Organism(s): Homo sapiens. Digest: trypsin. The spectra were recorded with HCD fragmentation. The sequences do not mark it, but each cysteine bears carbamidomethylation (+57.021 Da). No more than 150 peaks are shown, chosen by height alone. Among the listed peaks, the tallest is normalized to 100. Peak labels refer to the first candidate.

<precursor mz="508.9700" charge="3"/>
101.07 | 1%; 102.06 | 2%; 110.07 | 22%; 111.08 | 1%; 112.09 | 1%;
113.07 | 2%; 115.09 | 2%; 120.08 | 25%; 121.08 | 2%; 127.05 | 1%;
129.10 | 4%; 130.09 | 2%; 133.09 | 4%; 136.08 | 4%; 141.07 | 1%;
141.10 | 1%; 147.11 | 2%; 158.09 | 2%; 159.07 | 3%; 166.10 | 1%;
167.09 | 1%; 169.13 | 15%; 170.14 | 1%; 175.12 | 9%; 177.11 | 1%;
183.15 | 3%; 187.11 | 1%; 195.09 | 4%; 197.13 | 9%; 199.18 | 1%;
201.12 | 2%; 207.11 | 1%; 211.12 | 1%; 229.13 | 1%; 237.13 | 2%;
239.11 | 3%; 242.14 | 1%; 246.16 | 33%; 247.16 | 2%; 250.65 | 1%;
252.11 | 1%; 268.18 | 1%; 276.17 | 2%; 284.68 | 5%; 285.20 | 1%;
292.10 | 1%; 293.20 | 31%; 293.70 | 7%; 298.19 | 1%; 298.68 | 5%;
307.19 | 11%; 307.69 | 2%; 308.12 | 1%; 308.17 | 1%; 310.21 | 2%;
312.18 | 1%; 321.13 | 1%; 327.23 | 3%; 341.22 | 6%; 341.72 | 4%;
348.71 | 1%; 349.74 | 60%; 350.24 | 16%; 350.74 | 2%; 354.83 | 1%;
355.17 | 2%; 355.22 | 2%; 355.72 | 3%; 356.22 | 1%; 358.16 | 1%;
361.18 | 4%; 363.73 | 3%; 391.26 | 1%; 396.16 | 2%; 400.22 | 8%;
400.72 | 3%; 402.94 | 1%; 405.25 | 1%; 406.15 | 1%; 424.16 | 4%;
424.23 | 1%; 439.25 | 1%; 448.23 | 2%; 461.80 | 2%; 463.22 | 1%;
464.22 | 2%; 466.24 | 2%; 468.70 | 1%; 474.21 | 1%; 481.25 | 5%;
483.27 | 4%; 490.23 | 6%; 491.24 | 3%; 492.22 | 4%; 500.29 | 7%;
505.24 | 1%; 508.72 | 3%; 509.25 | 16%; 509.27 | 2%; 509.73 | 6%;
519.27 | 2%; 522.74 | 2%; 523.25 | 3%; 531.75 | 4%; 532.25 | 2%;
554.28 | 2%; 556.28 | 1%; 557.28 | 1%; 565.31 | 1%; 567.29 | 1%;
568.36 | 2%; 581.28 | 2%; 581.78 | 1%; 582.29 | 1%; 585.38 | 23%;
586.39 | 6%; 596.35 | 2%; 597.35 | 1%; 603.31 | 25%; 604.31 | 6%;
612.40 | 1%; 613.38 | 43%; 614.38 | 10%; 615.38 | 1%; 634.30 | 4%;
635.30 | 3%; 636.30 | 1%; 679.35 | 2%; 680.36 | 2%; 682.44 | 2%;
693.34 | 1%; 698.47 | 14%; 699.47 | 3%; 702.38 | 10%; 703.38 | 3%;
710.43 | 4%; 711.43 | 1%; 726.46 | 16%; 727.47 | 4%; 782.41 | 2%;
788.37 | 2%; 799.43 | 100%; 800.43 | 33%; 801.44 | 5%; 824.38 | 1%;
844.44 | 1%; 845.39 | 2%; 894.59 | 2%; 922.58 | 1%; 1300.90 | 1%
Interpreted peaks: 175.12 (y1 +R); 246.16 (y2 +A); 361.18 (y3 +D); 490.23 (y4 +E); 603.31 (y5 +I); 702.38 (y6 +V); 799.43 (y7 +P); 400.22 (y7(2+)); 285.20 (b2 +KR); 500.29 (b4 +TN); 250.65 (b4(2+)); 613.38 (b5 +I); 307.19 (b5(2+)); 726.46 (b6 +I); 363.73 (b6(2+)); 922.58 (b8 +PV); 461.80 (b8(2+)); 158.09 (y1-17); 229.13 (y2-17); 782.41 (y7-17); 268.18 (b2-17); 483.27 (b4-17); 242.14 (b4-17(2+)); 596.35 (b5-17); 298.19 (b5-18(2+)); 298.68 (b5-17(2+)); 355.22 (b6-17(2+)); 585.38 (a5); 698.47 (a6); 894.59 (a8); 169.13 (int PV-28); 197.13 (int PV); 310.21 (int IPV); 358.16 (int IED); 439.25 (int PVIE); 554.28 (int PVIED); 102.06 (immonium E); 112.09 (immonium R-17); 170.14 (int PV-28 isotope); 247.16 (y2 isotope); 307.69 (b5(2+) isotope); 400.72 (y7(2+) isotope); 586.39 (a5 isotope); 604.31 (y5 isotope); 614.38 (b5 isotope); 615.38 (b5 2nd isotope); 699.47 (a6 isotope); 703.38 (y6 isotope); 727.47 (b6 isotope); 800.43 (y7 isotope); 801.44 (y7 2nd isotope)
Likeliest peptide: KRTNIIPVIEDAR
Confidence in the match: likely, 80%
Other candidates: KRTNIIPVLEDAR - long shot, 15%
Observed mass: 1523.888 Da